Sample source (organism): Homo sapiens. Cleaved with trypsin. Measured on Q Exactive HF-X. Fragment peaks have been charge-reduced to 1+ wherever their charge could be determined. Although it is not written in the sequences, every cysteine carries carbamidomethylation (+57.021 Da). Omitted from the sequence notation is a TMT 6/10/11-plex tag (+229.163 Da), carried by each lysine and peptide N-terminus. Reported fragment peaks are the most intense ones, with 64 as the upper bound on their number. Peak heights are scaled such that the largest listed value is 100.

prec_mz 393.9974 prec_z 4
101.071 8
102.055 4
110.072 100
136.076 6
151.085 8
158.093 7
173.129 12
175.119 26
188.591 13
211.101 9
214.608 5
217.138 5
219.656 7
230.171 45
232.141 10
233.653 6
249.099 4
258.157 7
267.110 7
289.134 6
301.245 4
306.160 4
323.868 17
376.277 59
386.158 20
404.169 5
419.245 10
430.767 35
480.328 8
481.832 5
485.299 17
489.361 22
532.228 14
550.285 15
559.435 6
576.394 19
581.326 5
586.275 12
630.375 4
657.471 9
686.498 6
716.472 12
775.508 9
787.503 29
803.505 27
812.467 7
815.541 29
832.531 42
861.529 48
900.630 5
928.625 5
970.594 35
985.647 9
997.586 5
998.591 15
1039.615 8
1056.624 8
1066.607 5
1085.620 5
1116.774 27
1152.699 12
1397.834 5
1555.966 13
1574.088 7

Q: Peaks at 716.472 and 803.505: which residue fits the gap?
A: The peaks are 87.033 apart, matching serine (S) with residue mass 87.032.

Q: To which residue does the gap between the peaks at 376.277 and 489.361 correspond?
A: The distance between the peaks is 113.084, which fits the residue mass of leucine or isoleucine (L/I), 113.084.

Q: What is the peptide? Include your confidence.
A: KESGHSLK, probability 99%

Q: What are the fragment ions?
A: {"H immonium": 110.07, "y1": 376.28, "cleaved tag": 230.17, "b4^2": 430.77, "b3": 803.51, "y2": 489.36, "y3": 576.39, "b2": 716.47, "a3": 775.51, "a1": 559.44, "b5": 997.59, "b6-H2O": 1066.61, "E immonium": 102.06}

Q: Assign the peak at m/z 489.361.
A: For m/z 489.361, the assignment is y2: the last 2 residues (LK), charge 1+.

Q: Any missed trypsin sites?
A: The enzyme failed to cut after K1, giving a count of 1.

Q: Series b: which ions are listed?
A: b2, b3, b4 and b5.

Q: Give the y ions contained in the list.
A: y1, y2 and y3.